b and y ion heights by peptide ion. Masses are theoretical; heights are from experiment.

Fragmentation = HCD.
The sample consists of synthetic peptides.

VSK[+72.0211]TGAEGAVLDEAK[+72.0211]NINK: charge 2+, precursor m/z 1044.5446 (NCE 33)
147.113 269 y1
187.108 71 b2
261.156 895 y2
374.240 249 y3
387.224 182 b3
488.283 976 y4
688.399 683 y5
759.436 648 y6
802.394 106 b8
873.431 165 b9
888.479 511 y7
1003.505 678 y8
1116.589 999 y9
1215.658 696 y10
1286.695 179 y11
1343.717 846 y12
1472.759 383 y13
1543.796 155 y14
1600.806 400 b15
1600.818 400 y15
1701.865 307 y16

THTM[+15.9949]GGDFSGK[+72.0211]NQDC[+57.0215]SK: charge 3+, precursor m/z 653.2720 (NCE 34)
147.113 229 y1
234.145 269 y2
239.114 383 b2
340.162 176 b3
358.637 82 b7^2+
487.197 159 b4
504.724 91 y8^2+
544.218 70 b5
601.240 114 b6
716.267 999 b7
863.335 257 b8
950.367 97 b9
1007.389 191 b10
1008.441 157 y8
1207.505 100 b11

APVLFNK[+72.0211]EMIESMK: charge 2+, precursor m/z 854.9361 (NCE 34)
147.113 543 y1
169.097 999 b2
268.166 710 b3
278.153 238 y2
365.185 215 y3
381.250 168 b4
486.263 665 b8^2+
494.228 441 y4
607.312 303 y5
738.352 185 y6
1067.511 200 y8
1102.560 252 b9
1181.554 252 y9
1328.622 205 y10

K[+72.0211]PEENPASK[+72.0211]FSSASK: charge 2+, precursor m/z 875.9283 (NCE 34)
147.113 93 y1
234.145 155 y2
298.176 304 b2
305.182 84 y3
392.214 131 y4
427.219 323 b3
479.246 236 y5
541.280 65 y10^2+
556.261 195 b4
563.275 13 b9^2+
626.314 250 y6
670.304 277 b5
759.360 19 b13^2+
775.870 228 y14^2+
826.430 146 y7
838.394 86 b7
925.426 68 b8
984.500 99 y9
1081.552 999 y10
1125.542 54 b9
1195.595 267 y11
1272.611 27 b10
1324.638 173 y12
1453.681 158 y13
1550.733 162 y14

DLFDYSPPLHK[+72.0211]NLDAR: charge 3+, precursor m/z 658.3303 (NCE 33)
175.119 93 y1
229.118 261 b2
246.156 521 y2
361.183 21 y3
376.187 25 b3
463.246 61 y7^2+
474.267 16 y4
491.214 29 b4
519.788 24 y8^2+
568.315 173 y9^2+
588.310 60 y5
616.841 999 y10^2+
660.357 214 y11^2+
741.889 49 y12^2+
788.426 132 y6
799.402 110 y13^2+
864.417 18 b14^2+
872.936 70 y14^2+
925.485 164 y7
1038.569 68 y8
1135.622 278 y9
1232.675 204 y10
1319.707 34 y11
1499.717 23 b12

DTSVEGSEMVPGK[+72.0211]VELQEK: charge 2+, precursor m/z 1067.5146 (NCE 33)
147.113 162 y1
217.082 125 b2
276.155 220 y2
304.114 59 b3
404.214 59 y3
517.298 122 y4
550.303 67 y9^2+
589.246 75 b6
646.341 151 y5
745.409 133 y6
1099.599 999 y9
1198.668 87 y10

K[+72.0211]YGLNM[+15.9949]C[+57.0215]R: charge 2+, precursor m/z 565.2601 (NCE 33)
175.119 435 y1
298.618 29 y4^2+
364.187 543 b2
383.670 22 y6^2+
421.208 999 b3
534.292 40 b4
648.335 33 b5
766.333 368 y6
795.371 18 b6

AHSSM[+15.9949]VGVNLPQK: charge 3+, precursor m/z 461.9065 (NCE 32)
147.113 474 y1
209.103 333 b2
265.605 99 b5^2+
275.171 120 y2
296.135 88 b3
315.139 170 b6^2+
343.650 63 b7^2+
372.224 999 y3
383.167 96 b4
393.184 111 b8^2+
450.206 98 b9^2+
485.308 208 y4
530.203 430 b5
599.351 650 y5
629.271 87 b6
686.293 197 b7
698.420 213 y6
755.441 275 y7
854.509 51 y8
899.404 115 b9

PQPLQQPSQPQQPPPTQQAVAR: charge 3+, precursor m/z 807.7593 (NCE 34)
175.119 115 y1
226.119 388 b2
246.156 25 y2
323.171 20 b3
435.743 79 y8^2+
436.255 76 b4
484.270 377 y9^2+
532.796 352 y10^2+
544.320 26 y5
564.314 89 b5
672.379 17 y6
692.373 222 b6
773.410 27 y14^2+
773.426 27 y7
870.479 215 y8
876.457 31 b8
967.532 295 y9
1004.516 145 b9
1064.585 999 y10
1192.643 83 y11
1229.627 37 b11
1357.686 29 b12
1417.755 45 y13

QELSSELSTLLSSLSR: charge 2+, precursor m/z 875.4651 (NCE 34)
175.119 205 y1
258.108 530 b2
262.151 95 y2
371.193 296 b3
375.235 58 y3
458.225 60 b4
462.267 157 y4
549.299 446 y5
662.383 391 y6
674.299 48 b6
775.467 296 y7
787.383 20 b7
876.515 568 y8
963.547 999 y9
1076.631 670 y10
1205.674 349 y11
1292.706 513 y12
1379.738 716 y13
1492.822 427 y14
1621.864 23 y15

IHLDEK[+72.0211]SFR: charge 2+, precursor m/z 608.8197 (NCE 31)
175.119 114 y1
240.134 13 b4^2+
251.150 926 b2
322.187 16 y2
364.234 199 b3
369.693 1 y5^2+
404.714 2 b6^2+
409.219 45 y3
479.261 39 b4
521.764 2 b8^2+
552.278 973 y8^2+
608.304 183 b5
609.336 487 y4
738.378 153 y5
808.420 16 b6
853.405 488 y6
966.489 999 y7
1103.548 31 y8